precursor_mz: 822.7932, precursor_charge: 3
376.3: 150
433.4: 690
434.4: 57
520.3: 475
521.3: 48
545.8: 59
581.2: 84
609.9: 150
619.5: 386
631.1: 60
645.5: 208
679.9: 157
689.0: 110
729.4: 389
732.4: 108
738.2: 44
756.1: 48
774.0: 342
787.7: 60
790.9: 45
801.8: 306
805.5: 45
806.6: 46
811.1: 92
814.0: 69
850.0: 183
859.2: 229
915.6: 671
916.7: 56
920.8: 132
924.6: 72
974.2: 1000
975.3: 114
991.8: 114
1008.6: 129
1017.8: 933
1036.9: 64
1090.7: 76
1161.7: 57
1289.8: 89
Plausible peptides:
  [TMT6plex]-AQTTALM[Oxidation]GAAGASVATSLVSGK[TMT6plex]: 0.99
Modifications: a TMT 6/10/11-plex tag on the N-terminus, oxidation on M7 and a TMT 6/10/11-plex tag on K22
Bonds covered: 10 of 21
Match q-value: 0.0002
Protein's organism: Paratrimastix pyriformis
Observed mass: 2465.358 Da
Order not fixed by the main ion series: A1-A10, S13-V14, T16-S17
What each peak is: 376.3: y1+ | 433.4: y2+ | 434.4: y2+ 13C | 520.3: y3+ | 521.3: y3+ 13C | 609.9: b11++ | 619.5: y4+ | 645.5: b12++ | 679.9: b13-H2O++ or y13-H2O++ | 689.0: y13++ or b13++ | 729.4: b14-H2O++ | 732.4: y5+ | 774.0: b15++ | 787.7: a6+ | 859.2: b17-H2O++ | 915.6: b18-H2O++ | 920.8: y7+ | 924.6: b18++ | 974.2: b19++ | 991.8: y8+ | 1008.6: b20-H2O++ | 1017.8: b20++ | 1161.7: b10+ | 1289.8: b12+

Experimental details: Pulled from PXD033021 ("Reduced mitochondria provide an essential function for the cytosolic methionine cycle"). Derived from Paratrimastix pyriformis. Differential centrifugation fractions (9 pellets plus cytosol); SP3 trypsin digestion; TMT10plex labelling; pooled and high-pH reversed-phase fractionated into 8 fractions; nanoLC on 50 cm EASY-Spray column, Orbitrap Fusion SPS-MS3. Sample details: material: cells; tmt channels: differential centrifugation subcellular fractions (LOPIT). The proteins had been digested by trypsin. Spectra from Orbitrap Fusion, fragmentation method CID. Expect fragment mass errors of up to 0.5 m/z.